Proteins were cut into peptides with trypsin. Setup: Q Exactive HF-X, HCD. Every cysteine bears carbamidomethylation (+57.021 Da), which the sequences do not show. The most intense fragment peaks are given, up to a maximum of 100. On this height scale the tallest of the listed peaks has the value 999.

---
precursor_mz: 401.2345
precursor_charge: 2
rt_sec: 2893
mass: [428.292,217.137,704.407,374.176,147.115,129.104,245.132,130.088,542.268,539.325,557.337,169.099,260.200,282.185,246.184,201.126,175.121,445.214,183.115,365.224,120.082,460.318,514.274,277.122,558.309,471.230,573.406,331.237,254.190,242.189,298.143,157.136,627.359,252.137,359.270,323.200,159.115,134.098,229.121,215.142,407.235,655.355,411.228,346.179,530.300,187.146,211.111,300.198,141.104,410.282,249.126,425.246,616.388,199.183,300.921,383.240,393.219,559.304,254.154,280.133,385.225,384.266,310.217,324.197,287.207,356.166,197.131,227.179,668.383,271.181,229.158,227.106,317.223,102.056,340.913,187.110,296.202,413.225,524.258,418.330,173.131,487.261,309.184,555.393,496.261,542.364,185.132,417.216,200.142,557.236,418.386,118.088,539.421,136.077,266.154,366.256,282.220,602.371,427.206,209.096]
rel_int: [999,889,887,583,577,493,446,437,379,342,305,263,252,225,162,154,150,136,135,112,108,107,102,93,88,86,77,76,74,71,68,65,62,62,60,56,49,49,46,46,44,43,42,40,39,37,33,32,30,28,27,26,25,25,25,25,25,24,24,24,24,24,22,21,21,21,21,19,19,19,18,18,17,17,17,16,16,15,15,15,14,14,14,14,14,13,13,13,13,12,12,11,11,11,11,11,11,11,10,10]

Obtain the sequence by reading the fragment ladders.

Precursor: m/z 401.2345; charge: 2+; neutral mass: 800.454 Da.

y ladder (C-terminus first), start = water + proton (19.018):
y1 147.115: +128.097 = K
y2 260.200: +113.085 = L/I
y3 331.237: +71.037 = A
y4 428.292: +97.055 = P
y5 557.337: +129.045 = E
y6 704.407: +147.070 = F
Subtracting the last y ion from MH+: 97.05 = P

b series, reading in from the N-terminus, initial value a proton (1.007):
b2 245.132: +244.125 = a gap that fits F + P, or L/I + M (order open)
b3 374.176: +129.044 = E
b4 471.230: +97.054 = P
b5 542.268: +71.038 = A
b6 655.355: +113.087 = L/I
(MH+ - H2O) less the final b ion: 128.10 = K

Spectrum assigned to PFEPAIK (calc. 800.443 Da). The masses do not tell L from I, so that choice is not read from the ladders.

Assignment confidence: 99%
Fragment matches: imm(E) at 102.056, imm(F) at 120.082, y(1)-H2O at 129.104, y(1)-NH3 at 130.088, PA-CO internal at 141.104, y(1) at 147.115, AI-CO internal at 157.136, PA internal at 169.099, AI internal at 185.132, EP-H2O internal at 209.096, a(2) at 217.137, EP internal at 227.106, y(2)-H2O at 242.189, b(2) at 245.132, FE-CO internal at 249.126, y(2) at 260.200, FE internal at 277.122, EPA-H2O internal at 280.133, PAI internal at 282.185, EPA internal at 298.143, y(3) at 331.237, a(3) at 346.179, b(3)-H2O at 356.166, b(3) at 374.176, y(4)-H2O at 410.282, EPAI internal at 411.228, y(4) at 428.292, FEPA internal at 445.214, b(4) at 471.230, a(5) at 514.274, b(5)-H2O at 524.258, y(5)-H2O at 539.325, b(5) at 542.268, y(5) at 557.337, a(6) at 627.359, b(6) at 655.355, y(6) at 704.407